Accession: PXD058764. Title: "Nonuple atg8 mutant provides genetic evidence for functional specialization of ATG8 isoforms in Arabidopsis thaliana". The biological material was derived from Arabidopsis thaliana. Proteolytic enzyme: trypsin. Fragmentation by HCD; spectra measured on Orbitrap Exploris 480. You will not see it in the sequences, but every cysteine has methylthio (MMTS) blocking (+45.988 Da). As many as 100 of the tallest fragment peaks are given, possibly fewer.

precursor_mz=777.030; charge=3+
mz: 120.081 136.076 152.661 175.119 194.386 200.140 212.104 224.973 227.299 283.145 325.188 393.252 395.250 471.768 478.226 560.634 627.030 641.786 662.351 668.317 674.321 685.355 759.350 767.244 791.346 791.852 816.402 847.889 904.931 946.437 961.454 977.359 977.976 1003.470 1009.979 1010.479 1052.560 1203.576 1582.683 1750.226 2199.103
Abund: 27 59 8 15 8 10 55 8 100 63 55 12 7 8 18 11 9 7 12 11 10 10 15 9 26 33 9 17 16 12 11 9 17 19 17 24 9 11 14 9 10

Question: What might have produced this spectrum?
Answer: YFPNLICTQSLGHM[Oxidation]AISSER (confident)

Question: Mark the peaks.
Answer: a2 (283.145); imm Y (136.076); internal-PNL (325.188); y14^2+i (791.852); imm F (120.081); y14^2 (791.346); y18^2+i (1010.479); y9 (1003.470); y4 (478.226); y18-64^2 (977.976); y18^2 (1009.979); y15^2 (847.889); y1 (175.119); y14-64^2 (759.350); y6 (662.351); y8 (946.437); y11 (1203.576); y17^2 (961.454)

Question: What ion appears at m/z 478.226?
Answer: You are looking at y4 at m/z 478.226, which corresponds to the last 4 residues (SSER), charge 1+.

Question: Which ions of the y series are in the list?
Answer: y1, y4, y6, y8, y9, y11, y14, y15, y17 and y18.

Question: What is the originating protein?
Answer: DNA-directed RNA polymerase II protein (AXX17_At4g09630, A0A178UT43), residues 150 to 169 (not unique: other genes encoding it, 2).

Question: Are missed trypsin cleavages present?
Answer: None present.